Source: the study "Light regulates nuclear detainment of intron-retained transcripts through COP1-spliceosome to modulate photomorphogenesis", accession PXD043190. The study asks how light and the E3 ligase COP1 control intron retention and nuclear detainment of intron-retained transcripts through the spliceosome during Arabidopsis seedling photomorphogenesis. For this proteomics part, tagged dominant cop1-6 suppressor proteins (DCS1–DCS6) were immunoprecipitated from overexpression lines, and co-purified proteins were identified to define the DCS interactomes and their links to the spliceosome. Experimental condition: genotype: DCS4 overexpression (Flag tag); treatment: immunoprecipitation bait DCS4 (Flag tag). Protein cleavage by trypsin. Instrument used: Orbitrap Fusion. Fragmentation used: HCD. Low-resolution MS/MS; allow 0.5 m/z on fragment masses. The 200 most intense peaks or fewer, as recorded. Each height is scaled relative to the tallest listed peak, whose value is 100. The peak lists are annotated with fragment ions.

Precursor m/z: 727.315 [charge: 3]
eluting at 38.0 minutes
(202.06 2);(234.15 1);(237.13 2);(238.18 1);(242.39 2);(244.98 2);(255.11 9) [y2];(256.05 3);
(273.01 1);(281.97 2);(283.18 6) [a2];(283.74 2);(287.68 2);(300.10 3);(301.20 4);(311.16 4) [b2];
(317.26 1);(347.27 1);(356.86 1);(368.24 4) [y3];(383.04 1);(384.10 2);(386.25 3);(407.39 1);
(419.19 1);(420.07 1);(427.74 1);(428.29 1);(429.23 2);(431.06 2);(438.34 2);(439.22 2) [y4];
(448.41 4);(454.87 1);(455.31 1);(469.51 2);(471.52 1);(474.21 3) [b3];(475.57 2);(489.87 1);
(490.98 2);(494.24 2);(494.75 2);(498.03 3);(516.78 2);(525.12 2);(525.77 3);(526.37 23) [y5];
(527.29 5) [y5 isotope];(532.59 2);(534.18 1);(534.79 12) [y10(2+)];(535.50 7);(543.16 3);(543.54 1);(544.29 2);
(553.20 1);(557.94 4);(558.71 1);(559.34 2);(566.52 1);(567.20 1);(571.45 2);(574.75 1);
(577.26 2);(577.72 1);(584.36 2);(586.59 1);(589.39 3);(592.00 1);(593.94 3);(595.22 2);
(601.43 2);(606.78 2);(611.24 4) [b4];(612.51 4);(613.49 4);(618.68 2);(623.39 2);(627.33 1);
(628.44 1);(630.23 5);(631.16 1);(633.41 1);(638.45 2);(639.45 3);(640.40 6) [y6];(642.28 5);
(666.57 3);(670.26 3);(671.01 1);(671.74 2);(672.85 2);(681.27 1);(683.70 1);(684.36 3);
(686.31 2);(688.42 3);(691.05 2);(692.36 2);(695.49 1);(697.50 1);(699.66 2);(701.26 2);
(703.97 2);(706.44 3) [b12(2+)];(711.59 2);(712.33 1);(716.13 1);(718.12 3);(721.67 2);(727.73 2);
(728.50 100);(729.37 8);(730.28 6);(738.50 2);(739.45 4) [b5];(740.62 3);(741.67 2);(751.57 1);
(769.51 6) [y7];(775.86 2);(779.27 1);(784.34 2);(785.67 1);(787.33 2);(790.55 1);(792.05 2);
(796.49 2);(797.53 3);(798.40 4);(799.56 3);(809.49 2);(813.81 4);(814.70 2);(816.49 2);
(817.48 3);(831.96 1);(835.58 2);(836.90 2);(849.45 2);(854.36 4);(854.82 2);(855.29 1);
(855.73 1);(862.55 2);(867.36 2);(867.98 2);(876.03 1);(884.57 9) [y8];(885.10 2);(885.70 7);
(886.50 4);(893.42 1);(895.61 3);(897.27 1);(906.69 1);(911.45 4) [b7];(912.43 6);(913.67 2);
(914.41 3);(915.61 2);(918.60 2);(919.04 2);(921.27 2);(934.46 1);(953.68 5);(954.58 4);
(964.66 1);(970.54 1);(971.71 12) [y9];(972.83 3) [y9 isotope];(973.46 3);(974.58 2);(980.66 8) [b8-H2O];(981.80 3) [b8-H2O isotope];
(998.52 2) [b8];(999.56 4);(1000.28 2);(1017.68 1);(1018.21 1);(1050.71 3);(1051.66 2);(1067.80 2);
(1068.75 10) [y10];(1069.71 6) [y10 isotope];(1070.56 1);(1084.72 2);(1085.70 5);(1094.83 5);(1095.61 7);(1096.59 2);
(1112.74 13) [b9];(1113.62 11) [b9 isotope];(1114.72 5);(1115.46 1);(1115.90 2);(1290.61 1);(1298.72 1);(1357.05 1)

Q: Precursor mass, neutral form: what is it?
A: 2178.923 Da, from (m/z − 1.00728) × 3.

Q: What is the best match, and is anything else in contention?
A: YFYHQDGSNPSDENSALVH (99%)